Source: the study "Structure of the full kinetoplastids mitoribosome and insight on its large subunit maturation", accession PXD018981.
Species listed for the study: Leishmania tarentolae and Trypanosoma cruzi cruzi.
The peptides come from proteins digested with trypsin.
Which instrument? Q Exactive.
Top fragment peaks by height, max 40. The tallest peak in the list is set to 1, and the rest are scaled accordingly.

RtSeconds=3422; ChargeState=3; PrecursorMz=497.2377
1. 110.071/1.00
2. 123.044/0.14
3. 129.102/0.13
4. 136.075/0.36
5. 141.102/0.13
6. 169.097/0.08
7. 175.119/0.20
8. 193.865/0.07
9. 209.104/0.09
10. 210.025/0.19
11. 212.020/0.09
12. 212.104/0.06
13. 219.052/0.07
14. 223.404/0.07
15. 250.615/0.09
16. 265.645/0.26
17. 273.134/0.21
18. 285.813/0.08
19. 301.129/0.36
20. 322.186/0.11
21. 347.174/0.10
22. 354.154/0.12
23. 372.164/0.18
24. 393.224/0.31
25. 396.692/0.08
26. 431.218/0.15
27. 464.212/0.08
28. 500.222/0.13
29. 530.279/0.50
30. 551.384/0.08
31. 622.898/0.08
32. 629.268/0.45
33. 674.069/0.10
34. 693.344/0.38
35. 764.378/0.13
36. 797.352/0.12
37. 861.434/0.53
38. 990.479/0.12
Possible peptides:
#1 HYAQEPAYHAFR [very strong, 99%]
Formula: C69H92N20O18 | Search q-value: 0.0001 | Order not shown by the fragments: H1-Y2
Interpreted peaks:
110.071 → Imm-H
136.075 → Imm-Y
141.102 → internal PA-CO
169.097 → internal PA
175.119 → y1
209.104 → internal HA
250.615 → b4^2
265.645 → y4^2
273.134 → a2
301.129 → b2
322.186 → y2
347.174 → y5^2
354.154 → b3-H2O
372.164 → b3
393.224 → y3
431.218 → y7^2
500.222 → b4
530.279 → y4
629.268 → b5
693.344 → y5
764.378 → y6
797.352 → b7
861.434 → y7
990.479 → y8